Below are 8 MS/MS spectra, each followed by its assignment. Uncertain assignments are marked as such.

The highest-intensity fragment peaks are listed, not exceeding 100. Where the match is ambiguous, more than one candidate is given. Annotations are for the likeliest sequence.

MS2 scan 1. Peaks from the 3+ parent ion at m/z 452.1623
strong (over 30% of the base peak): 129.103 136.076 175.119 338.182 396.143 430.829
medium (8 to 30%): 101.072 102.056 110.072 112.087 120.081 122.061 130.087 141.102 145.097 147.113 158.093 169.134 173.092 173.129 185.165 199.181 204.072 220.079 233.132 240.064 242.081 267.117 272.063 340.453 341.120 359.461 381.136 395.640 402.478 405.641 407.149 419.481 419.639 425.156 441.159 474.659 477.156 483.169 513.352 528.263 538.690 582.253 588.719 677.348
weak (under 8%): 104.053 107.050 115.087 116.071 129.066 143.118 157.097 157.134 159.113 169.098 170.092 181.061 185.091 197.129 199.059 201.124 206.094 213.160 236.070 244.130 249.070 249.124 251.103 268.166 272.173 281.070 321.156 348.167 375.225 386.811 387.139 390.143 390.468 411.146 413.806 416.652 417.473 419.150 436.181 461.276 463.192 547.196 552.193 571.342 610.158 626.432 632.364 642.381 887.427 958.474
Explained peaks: y1 +R (175.119); y2 +Y (338.182); y4 +ED (582.253); y7++ +D[Cation:Ca]MV (483.169); y8++ +Q (547.196); b3 +NM[Oxidation]Q (390.143); y1-NH3 (158.093); y2-NH3 (321.156); y3-NH3 (436.181); y7-NH3++ (474.659); y8-NH3++ (538.690); b5-CH4SO (610.158); prec-CH4SO+++ (430.829); immonium Q (101.072); immonium E (102.056); immonium M (104.053); immonium R-NH3 (112.087); immonium Y (136.076)
Best candidate: NM[Oxidation]QDMVEDYR, carrying a calcium ion in place of two protons (+37.947 Da) at an undetermined site
Estimated probability: 75%
Next best: NMQDM[Oxidation]VEDYR and a calcium ion in place of two protons (+37.947 Da), position not fixed by the fragments - 15%
Protein's organism: Homo sapiens

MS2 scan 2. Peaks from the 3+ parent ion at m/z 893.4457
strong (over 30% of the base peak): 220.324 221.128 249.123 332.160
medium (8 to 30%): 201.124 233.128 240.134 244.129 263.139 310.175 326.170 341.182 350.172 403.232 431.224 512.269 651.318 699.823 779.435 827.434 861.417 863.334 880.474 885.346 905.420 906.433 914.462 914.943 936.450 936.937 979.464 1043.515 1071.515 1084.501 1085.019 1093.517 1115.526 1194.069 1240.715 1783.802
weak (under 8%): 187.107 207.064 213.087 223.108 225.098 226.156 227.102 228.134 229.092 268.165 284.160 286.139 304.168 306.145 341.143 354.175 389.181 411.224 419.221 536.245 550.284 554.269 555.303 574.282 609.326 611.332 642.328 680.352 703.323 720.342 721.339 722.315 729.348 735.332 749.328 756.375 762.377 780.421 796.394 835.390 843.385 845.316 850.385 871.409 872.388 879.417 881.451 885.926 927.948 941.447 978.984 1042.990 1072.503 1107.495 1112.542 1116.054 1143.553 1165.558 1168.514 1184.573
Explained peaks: y2 +YK (310.175); y3 +T (411.224); y4 +T (512.269); y5 +V (611.332); y7 +PA (779.435); y8 +T (880.474); y17++ (936.450); b2 +TF (249.123); b3 +T (350.172); b5 +VT (550.284); b9++ (536.245); b11++ +VI (642.328); b12++ +D (699.823); b15++ +ASE (843.385); y16-NH3++ (879.417); y17-NH3++ (927.948); b3-H2O (332.160); b4-H2O (431.224); b17-H2O++ (941.447); a2 (221.128); int(PAV) (268.165)
Best candidate: TFTVTEKPEVIDASELTPAVTTYK and a potassium ion in place of a proton (+37.956 Da), position not fixed by the fragments
Estimated probability: 90%
Protein's organism: Streptococcus sp.

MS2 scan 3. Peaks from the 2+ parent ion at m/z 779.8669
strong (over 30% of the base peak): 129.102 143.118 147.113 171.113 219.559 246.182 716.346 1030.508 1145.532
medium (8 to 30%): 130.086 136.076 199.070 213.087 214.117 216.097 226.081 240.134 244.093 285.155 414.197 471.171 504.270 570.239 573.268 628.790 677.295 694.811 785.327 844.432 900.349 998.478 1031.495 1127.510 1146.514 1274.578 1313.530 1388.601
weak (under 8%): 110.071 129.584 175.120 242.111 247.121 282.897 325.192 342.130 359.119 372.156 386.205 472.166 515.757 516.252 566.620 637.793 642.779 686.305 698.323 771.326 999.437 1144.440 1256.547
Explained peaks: y1 +K (147.113); y2 +V (246.182); y4 +EE (504.270); y6 +PD (716.346); y7 +K (844.432); y9 +GE (1030.508); y9++ (515.757); y10 +N[Deamidated] (1145.532); y10++ (573.268); y11 +E (1274.578); y11++ (637.793); y12 +N (1388.601); y12++ (694.811); b2 +AV (171.113); b3 +N (285.155); b4 +E (414.197); b12 (1313.530); y1-H2O (129.102); y1-NH3 (130.086); y6-H2O (698.323); y10-H2O (1127.510); y11-H2O (1256.547); y11-H2O++ (628.790); y12-NH3++ (686.305); a2 (143.118); a4 (386.205); int(PD) (213.087); int(VN) (214.117); int(NE-CO) (216.097); int(NE-H2O) (226.081); int(NE) (244.093); int(PDE) (342.130); int(NEN[Deamidated]) (359.119); int(PDEE) (471.171); int(PDEEV) (570.239)
Best candidate: AVNEN[Deamidated]GEKPDEEVK
Estimated probability: 99%
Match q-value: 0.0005; Protein's organism: Plasmodium falciparum

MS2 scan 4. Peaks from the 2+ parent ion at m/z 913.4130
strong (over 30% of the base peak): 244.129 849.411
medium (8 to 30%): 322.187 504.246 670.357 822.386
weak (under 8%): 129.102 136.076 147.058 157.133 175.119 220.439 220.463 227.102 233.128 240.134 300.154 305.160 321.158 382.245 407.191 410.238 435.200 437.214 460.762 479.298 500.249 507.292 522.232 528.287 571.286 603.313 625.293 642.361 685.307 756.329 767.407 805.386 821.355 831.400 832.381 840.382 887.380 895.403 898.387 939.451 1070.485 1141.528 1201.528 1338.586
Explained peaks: y2 +C[Propionamide]K (321.158); y3 +N (435.200); y4 +S (522.232); y6 +AY (756.329); y7 +M (887.380); y10 +TNV (1201.528); y11 +H (1338.586); y14++ +DTS (821.355); b3 +ALD (300.154); b6 +TSH (625.293); b8 +TN (840.382); b9 +V (939.451); b10 +M (1070.485); b11 +A (1141.528); y1-H2O (129.102); a2 (157.133); immonium Y (136.076)
Best candidate: ALDTSHTNVMAYSNC[Propionamide]K
Estimated probability: 40%

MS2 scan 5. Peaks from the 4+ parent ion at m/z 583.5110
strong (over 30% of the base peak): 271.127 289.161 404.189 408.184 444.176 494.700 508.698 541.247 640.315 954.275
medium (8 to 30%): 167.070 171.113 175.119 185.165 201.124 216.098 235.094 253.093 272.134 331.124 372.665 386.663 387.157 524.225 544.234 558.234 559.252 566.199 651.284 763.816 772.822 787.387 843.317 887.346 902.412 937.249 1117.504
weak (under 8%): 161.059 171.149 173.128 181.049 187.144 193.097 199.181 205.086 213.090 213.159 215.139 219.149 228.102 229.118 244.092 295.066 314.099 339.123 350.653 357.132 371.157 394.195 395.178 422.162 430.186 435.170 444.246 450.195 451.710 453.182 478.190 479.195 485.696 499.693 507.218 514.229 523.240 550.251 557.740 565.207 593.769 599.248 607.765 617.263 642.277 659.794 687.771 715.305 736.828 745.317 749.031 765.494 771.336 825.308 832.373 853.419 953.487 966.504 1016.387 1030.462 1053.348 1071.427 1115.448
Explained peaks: y1 +R (175.119); y2 +N (289.161); y3 +D (404.189); y4 +H (541.247); y4++ (271.127); y5 +V (640.315); y6 +F (787.387); y6++ (394.195); y7 +D (902.412); y7++ (451.710); y8 +Q (1030.462); y9 +S (1117.504); y9++ (559.252); b2 +GI (171.113); b8 (887.346); b9 +E (1016.387); b10 +V (1115.448); y2-NH3 (272.134); y3-NH3 (387.157); y4-H2O (523.240); y4-NH3 (524.225); y9-H2O++ (550.251); int(SQD) (331.124); int(SQDF) (478.190)
Best candidate: GILGYTEDEVVSQDFVHDNR and a calcium ion in place of two protons (+37.947 Da), position not fixed by the fragments
Estimated probability: 90%

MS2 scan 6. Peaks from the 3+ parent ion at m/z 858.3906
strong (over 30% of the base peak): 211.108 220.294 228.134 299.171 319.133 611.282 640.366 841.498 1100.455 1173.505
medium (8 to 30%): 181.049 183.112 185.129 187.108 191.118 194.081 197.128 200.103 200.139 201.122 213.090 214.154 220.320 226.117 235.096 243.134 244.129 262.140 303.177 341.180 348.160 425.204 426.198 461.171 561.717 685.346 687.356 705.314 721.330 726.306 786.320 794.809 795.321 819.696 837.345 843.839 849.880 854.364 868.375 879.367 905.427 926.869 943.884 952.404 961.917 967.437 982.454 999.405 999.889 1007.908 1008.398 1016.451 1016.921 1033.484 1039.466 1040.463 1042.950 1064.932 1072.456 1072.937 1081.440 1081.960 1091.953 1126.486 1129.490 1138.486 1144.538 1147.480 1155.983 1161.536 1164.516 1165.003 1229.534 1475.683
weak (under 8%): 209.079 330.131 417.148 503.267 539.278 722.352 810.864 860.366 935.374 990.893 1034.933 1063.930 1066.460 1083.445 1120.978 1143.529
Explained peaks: y2 +DK (262.140); y3 +Y (425.204); y4 +W (611.282); y5 +D (726.306); y6 +Q (854.364); y7 +I (967.437); y15++ (952.404); y16++ +E (1016.921); y17++ +E (1081.440); y19++ +AL (1173.505); b2 +VQ (228.134); b3 +A (299.171); y2-H2O (244.129); y6-NH3 (837.345); y8-H2O++ (539.278); y15-NH3++ (943.884); y16-H2O++ (1007.908); y16-NH3++ (1008.398); y17-H2O++ (1072.456); y17-NH3++ (1072.937); y18-NH3++ (1129.490); y19-H2O++ (1164.516); y19-NH3++ (1165.003); b2-NH3 (211.108); b18-NH3++ (1066.460); a2 (200.139)
Best candidate: VQALEEANNDLENKIQDWYDK and a potassium ion in place of a proton (+37.956 Da), position not fixed by the fragments
Estimated probability: 90%
Protein's organism: Homo sapiens

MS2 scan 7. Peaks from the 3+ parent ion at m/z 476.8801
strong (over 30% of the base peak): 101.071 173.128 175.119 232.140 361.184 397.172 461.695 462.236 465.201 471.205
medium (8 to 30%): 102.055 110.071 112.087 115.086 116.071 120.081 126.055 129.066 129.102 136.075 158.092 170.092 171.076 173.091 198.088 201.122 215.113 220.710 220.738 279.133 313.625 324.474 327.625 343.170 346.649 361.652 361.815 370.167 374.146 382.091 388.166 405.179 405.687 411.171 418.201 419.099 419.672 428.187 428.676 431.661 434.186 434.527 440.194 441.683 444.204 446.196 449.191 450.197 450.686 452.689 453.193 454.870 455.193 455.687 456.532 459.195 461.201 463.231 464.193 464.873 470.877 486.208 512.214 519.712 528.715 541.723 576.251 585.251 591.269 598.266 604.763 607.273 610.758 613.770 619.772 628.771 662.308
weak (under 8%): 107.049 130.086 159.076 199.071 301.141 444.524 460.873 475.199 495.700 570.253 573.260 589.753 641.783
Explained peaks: none made
Best candidate: no confident match

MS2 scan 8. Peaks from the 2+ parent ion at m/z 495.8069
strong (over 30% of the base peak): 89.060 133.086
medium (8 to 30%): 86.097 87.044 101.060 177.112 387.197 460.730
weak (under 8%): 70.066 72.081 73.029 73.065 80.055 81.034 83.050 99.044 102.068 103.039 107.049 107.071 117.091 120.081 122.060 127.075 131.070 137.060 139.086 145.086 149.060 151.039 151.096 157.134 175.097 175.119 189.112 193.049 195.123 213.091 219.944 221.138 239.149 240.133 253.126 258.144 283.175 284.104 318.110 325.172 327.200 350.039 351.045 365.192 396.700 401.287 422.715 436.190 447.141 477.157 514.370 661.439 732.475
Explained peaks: y1 +R (175.119); y3 +IL (401.287); y4 +I (514.370); y5 +F (661.439); y6 +A (732.475); b3 +GSI (258.144); b3-H2O (240.133); immonium L/I (86.097); immonium F (120.081)
Best candidate: GSIAFIILR at M+1
Estimated probability: 60%

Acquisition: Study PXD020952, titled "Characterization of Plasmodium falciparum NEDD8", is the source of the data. Species sampled: Plasmodium falciparum D10. Recorded for this sample: strain: D10; material: asexual erythrocytic stage parasites (saponin-isolated); treatment: anti-HA immunoprecipitation; medium: RPMI1640-albumax in human erythrocytes; time: asynchronous culture; extract: anti-HA immunoprecipitate, in-gel trypsin digest. The proteins were cleaved with trypsin. The peptide ions were fragmented by HCD; the mass spectrometer was Q Exactive HF.